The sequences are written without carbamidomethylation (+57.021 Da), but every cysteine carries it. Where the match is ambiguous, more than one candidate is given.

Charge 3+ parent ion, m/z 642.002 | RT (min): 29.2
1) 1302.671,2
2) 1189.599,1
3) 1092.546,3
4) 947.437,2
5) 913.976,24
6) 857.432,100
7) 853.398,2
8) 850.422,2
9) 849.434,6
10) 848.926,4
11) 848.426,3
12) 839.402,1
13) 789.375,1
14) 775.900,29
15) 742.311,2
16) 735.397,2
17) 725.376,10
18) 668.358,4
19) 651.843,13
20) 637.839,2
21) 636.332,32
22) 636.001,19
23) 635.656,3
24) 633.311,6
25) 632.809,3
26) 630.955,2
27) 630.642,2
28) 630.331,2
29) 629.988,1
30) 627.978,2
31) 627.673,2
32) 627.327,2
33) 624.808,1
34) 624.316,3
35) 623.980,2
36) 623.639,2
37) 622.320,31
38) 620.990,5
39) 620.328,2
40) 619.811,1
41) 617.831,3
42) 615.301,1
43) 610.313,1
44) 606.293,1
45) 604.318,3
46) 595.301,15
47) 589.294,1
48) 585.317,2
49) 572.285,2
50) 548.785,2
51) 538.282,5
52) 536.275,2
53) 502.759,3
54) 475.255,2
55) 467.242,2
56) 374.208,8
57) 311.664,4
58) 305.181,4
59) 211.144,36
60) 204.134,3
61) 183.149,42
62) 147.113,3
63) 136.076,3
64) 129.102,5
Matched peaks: y1+ +K (147.113), y2+ +G (204.134), y3+ +T (305.181), y6+ +PGY (622.320), y6++ (311.664), y7+ +I (735.397), y12++ (617.831), y13++ +T (668.358), y14++ +N (725.376), y15++ +T (775.900), y16++ +Y (857.432), y17++ +L (913.976), b2+ +PL (211.144), b3+ +Y (374.208), b4+ +T (475.255), b5+ +N (589.294), b8++ +TSR (467.242), b9++ +A (502.759), b10++ +A (538.282), b11+ +N (1189.599), b11++ (595.301), b12+ +I (1302.671), b12++ (651.843), y1-H2O+ (129.102), y16-H2O++ (848.426), y16-NH3++ (848.926), a2+ (183.149), p-H2O+++ (636.001), p-NH3+++ (636.332), imm Y (136.076), y16-NH3++ 13C (849.434)
Candidates:
1) PLYTNTSRAANIPGYTGK	near certain
Mods: none; Calculated monoisotopic mass: 1922.9850 Da; Share of listed intensity explained: 86%; Bonds covered: 14 of 17; Precursor neutral mass: 1922.984 Da

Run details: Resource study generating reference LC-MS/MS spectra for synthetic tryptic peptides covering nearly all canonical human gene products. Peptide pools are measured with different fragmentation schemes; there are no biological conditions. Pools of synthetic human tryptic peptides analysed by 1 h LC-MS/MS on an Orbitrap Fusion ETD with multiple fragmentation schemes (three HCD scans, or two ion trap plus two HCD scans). Experimental condition: run type: standard. Method used for fragmentation: HCD. Sample: chemically synthesised peptides.